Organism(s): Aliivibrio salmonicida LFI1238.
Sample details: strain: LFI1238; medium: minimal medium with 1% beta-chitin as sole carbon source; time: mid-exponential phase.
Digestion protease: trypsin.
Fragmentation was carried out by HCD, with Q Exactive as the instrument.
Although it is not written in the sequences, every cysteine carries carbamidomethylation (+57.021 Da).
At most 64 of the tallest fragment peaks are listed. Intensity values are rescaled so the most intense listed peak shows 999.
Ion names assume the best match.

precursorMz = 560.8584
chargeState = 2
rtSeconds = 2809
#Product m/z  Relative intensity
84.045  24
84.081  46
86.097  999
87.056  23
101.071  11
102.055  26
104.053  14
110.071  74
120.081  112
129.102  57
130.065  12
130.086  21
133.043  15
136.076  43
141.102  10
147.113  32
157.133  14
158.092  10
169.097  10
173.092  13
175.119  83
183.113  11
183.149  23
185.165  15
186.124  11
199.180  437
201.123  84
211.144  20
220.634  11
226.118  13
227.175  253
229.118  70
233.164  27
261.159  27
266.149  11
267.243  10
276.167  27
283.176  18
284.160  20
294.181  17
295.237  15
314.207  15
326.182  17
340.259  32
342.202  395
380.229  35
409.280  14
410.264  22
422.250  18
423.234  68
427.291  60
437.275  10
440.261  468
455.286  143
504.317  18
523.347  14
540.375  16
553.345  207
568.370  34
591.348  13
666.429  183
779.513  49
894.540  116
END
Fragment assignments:
m/z 175.119: y1 +R
m/z 440.261: y4 +PPA
m/z 553.345: y5 +L
m/z 666.429: y6 +L
m/z 779.513: y7 +I
m/z 894.540: y8 +D
m/z 504.317: y9^2 +L
m/z 227.175: b2 +IL
m/z 342.202: b3 +D
m/z 455.286: b4 +I
m/z 568.370: b5 +L
m/z 158.092: y1-NH3
m/z 326.182: y3-NH3
m/z 422.250: y4-H2O
m/z 423.234: y4-NH3
m/z 437.275: b4-H2O
m/z 199.180: a2
m/z 314.207: a3
m/z 427.291: a4
m/z 540.375: a5
m/z 141.102: internal PA-CO
m/z 169.097: internal PA
m/z 183.149: internal LP-CO
m/z 201.123: internal LD-CO
m/z 211.144: internal LP
m/z 229.118: internal LD
m/z 266.149: internal PPA
m/z 340.259: internal ILL
m/z 86.097: immonium L/I
Peptide matches:
* ILDILLPPAR, near certain, 99%
Theoretical neutral mass: 1119.7016 Da
Precursor mass error: +0.6 ppm
Intensity explained: 82%
Bond coverage: 7 of 9
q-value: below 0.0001
Source protein: ATP-dependent protease ATPase subunit HslU (hslU, B6EML9)
Species: Aliivibrio salmonicida
Measured neutral mass: 1119.702 Da